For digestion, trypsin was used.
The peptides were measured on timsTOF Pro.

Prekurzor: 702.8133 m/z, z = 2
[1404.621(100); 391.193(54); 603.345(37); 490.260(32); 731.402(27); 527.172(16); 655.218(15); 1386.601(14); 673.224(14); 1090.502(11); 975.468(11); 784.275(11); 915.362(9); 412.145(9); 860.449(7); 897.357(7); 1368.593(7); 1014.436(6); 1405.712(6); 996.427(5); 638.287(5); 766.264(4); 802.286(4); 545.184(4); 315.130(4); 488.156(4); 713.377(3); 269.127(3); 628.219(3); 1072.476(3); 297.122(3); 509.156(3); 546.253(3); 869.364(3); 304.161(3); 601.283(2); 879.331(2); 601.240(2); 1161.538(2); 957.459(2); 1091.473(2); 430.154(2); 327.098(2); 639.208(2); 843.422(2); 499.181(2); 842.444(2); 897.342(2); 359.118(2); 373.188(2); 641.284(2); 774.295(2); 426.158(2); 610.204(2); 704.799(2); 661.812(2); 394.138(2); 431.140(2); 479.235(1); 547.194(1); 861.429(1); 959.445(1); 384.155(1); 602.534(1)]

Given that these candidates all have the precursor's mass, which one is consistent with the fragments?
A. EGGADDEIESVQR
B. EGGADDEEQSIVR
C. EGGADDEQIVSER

Option C.

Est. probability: 99%
Marked peaks:
mz,ion
297.12,b4-H2O
304.16,y2
315.13,b4
359.12,int(GADD)
373.19,y3-H2O
391.19,y3
412.15,b5-H2O
430.15,b5
431.14,int(ADDE)
479.24,y8-H2O++
490.26,y4
527.17,b6-H2O
545.18,b6
603.35,y5
638.29,y12++
731.40,y6
774.30,a8
784.28,b8-H2O
802.29,b8
842.44,y7-H2O
843.42,y7-NH3
860.45,y7
897.36,b9-H2O
915.36,b9
957.46,y8-H2O
975.47,y8
996.43,b10-H2O
1014.44,b10
1072.48,y9-H2O
1090.50,y9
1161.54,y10
1404.62,prec